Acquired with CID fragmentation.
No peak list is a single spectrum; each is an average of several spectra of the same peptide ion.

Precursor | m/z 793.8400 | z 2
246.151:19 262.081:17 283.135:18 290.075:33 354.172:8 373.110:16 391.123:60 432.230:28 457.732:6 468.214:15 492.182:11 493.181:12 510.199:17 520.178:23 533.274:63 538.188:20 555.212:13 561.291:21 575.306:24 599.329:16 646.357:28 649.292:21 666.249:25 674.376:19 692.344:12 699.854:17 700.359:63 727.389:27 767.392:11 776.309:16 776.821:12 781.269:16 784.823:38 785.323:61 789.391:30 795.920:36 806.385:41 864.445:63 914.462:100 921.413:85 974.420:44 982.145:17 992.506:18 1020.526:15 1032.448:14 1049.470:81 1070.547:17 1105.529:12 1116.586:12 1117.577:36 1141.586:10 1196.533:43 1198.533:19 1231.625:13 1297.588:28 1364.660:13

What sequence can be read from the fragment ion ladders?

Given a precursor m/z of 793.8400 and a charge of 2+, the neutral mass equals 1585.665 Da.

y ions: C-terminus first, starting mass water plus a proton (19.018):
y2 246.151: +227.133 = a mass that would fit A + R, or L/I + N, or Q + V
y3 432.230: +186.079 = W
y4 533.274: +101.044 = T
y5 646.357: +113.083 = L/I
y? 806.385: +160.028 = a mass that would fit C + G
y? 921.413: +115.028 = D
y? 1049.470: +128.057 = Q
y? 1196.533: +147.063 = F
y? 1297.588: +101.055 = T
Intact peptide (MH+) less the final y ion: 289.08 = a mass that would fit C + W

b series read N-terminus first; origin at a proton (1.007):
b? 290.075: +289.068 = an unread stretch
b? 391.123: +101.048 = T
b? 538.188: +147.065 = F
b? 666.249: +128.061 = Q
b? 781.269: +115.020 = D

Partial sequence: <289.068>TFQD<160.028>LTW<227.133>. Leu and Ile weigh the same, so both are written L.

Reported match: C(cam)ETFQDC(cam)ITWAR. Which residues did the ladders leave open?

C(cam)E accounts for the 289.068 gap (calc. 289.073).
C(cam) accounts for the 160.028 gap (calc. 160.031).
AR accounts for the 227.133 gap (calc. 227.138).
Peptide mass: 1585.665 Da (calculated).

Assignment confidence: 0.99
Peak assignments:
246.15: y2
262.08: a2
290.08: b2
373.11: b3-H2O
391.12: b3
432.23: y3
510.20: a4
520.18: b4-H2O
533.27: y4
538.19: b4
646.36: y5
649.29: y10^2
666.25: b5
781.27: b6
784.82: parent-H2O^2
785.32: parent-NH3^2
806.39: y6
921.41: y7
1032.45: y8-NH3
1049.47: y8
1196.53: y9
1297.59: y10